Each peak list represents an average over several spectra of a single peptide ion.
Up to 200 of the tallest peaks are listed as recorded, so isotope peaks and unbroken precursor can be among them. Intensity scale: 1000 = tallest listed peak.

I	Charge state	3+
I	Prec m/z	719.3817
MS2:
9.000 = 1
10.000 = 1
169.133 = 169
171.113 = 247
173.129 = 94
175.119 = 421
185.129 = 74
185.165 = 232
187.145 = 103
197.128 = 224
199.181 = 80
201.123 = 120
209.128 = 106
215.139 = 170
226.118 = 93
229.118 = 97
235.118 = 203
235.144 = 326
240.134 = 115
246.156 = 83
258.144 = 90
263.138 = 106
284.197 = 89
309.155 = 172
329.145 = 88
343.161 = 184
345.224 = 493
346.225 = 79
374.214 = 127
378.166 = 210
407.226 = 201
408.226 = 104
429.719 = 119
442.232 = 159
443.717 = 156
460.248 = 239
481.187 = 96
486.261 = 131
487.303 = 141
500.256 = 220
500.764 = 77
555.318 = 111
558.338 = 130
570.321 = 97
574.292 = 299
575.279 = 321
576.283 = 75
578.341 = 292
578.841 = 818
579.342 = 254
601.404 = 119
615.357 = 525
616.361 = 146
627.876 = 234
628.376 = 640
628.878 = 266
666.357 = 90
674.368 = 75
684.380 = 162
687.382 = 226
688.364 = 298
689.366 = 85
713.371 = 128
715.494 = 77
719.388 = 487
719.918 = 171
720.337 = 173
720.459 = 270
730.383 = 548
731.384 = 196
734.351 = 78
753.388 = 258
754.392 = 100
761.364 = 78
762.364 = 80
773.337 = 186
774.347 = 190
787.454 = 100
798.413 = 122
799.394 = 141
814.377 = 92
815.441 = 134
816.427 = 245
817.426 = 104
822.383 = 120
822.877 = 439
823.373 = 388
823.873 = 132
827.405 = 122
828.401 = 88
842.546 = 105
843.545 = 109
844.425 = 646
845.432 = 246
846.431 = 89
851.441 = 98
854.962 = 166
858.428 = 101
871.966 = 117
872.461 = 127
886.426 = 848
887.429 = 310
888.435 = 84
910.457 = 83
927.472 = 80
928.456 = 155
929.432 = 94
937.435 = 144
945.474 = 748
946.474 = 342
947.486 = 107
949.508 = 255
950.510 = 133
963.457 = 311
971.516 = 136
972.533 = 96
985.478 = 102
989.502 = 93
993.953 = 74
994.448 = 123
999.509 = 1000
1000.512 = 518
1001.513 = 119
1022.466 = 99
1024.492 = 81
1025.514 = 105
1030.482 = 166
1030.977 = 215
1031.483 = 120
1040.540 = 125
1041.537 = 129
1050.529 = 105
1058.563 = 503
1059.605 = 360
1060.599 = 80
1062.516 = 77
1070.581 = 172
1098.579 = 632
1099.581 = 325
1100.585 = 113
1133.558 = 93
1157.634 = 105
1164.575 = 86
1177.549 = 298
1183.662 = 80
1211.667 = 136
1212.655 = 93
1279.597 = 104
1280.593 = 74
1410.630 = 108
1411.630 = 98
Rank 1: LDRDSEGLLVLTNN[Deamidated]GALQAR
Estimated probability: 0.99
Elemental formula: C90H154N28O33; Matched intensity: 41%; Species: Escherichia coli
Fragment matches: 175.12 -> y1+ | 201.12 -> a2+ | 229.12 -> b2+ | 246.16 -> y2+ | 284.20 -> int. GLL | 374.21 -> y3+ | 378.17 -> b7-H2O++ | 443.72 -> b8++ | 487.30 -> y4+ | 558.34 -> y5+ | 615.36 -> y6+ | 616.36 -> y6+ isotope | 713.37 -> precursor-H2O+++ | 719.39 -> precursor+++ | 730.38 -> y7+ | 731.38 -> y7+ isotope | 773.34 -> b7+ | 827.41 -> y8-NH3+ | 828.40 -> y8-NH3+ isotope | 844.43 -> y8+ | 845.43 -> y8+ isotope | 846.43 -> y8+ 2nd isotope | 858.43 -> a8+ | 886.43 -> b8+ | 887.43 -> b8+ isotope | 888.44 -> b8+ 2nd isotope | 927.47 -> y9-H2O+ | 928.46 -> y9-NH3+ | 945.47 -> y9+ | 946.47 -> y9+ isotope | 947.49 -> y9+ 2nd isotope | 971.52 -> a9+ | 972.53 -> a9+ isotope | 999.51 -> b9+ | 1000.51 -> b9+ isotope | 1001.51 -> b9+ 2nd isotope | 1040.54 -> y10-H2O+ | 1041.54 -> y10-NH3+ | 1058.56 -> y10+ | 1070.58 -> a10+ | 1098.58 -> b10+ | 1099.58 -> b10+ isotope | 1100.59 -> b10+ 2nd isotope | 1157.63 -> y11+ | 1183.66 -> a11+ | 1211.67 -> b11+ | 1212.66 -> b11+ isotope

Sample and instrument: Sampled organism(s): Escherichia coli. Peptides were fragmented with HCD.